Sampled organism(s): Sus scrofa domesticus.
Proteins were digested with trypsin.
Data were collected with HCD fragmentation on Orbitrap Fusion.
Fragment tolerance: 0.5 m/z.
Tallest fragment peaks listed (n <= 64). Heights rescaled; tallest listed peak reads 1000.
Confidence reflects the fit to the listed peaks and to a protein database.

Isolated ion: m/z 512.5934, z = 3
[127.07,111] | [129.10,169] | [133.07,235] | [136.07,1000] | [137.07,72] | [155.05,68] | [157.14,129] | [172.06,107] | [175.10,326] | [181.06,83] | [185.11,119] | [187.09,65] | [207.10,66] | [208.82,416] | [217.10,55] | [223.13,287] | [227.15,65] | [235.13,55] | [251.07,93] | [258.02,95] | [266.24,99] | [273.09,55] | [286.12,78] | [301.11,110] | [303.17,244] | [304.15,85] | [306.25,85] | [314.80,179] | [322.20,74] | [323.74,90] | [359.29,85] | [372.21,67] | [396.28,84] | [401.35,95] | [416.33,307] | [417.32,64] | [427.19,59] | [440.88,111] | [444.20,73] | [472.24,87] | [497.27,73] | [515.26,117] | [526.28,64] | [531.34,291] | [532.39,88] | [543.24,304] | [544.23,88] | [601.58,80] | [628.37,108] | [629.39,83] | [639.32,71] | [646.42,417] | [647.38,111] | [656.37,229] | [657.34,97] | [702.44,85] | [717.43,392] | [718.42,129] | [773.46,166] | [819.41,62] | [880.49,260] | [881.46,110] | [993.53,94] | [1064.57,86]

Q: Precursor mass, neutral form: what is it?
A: The m/z less the proton mass (1.00728), all multiplied by 3, is 1534.758 Da.

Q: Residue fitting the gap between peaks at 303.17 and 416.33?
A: Delta = 113.16; match: leucine or isoleucine (L/I) (residue mass 113.08).

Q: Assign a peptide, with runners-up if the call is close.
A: GNYHAIYADDLKR, probability 0.99

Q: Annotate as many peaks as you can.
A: 175.10 -> y1 | 303.17 -> y2 | 416.33 -> y3 | 208.82 -> y3++ | 531.34 -> y4 | 266.24 -> y4++ | 646.42 -> y5 | 323.74 -> y5++ | 717.43 -> y6 | 359.29 -> y6++ | 880.49 -> y7 | 440.88 -> y7++ | 993.53 -> y8 | 497.27 -> y8++ | 1064.57 -> y9 | 601.58 -> y10++ | 172.06 -> b2 | 472.24 -> b4 | 543.24 -> b5 | 656.37 -> b6 | 819.41 -> b7 | 157.14 -> y1-H2O | 286.12 -> y2-NH3 | 628.37 -> y5-H2O | 155.05 -> b2-NH3 | 526.28 -> b5-NH3 | 639.32 -> b6-NH3 | 444.20 -> a4 | 515.26 -> a5 | 401.35 -> b7-H2O++ or y10+++ | 136.07 -> Imm-Y | 417.32 -> y3 iso1 | 532.39 -> y4 iso1 | 544.23 -> b5 iso1 | 647.38 -> y5 iso1 | 657.34 -> b6 iso1 | 718.42 -> y6 iso1 | 881.46 -> y7 iso1

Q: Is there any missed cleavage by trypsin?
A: 1: after K12.

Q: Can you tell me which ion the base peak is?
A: m/z 136.07: Imm-Y, the immonium ion of tyrosine.

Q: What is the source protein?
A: Protein S100 (S100A8, C3S7K5), residues 24 to 36.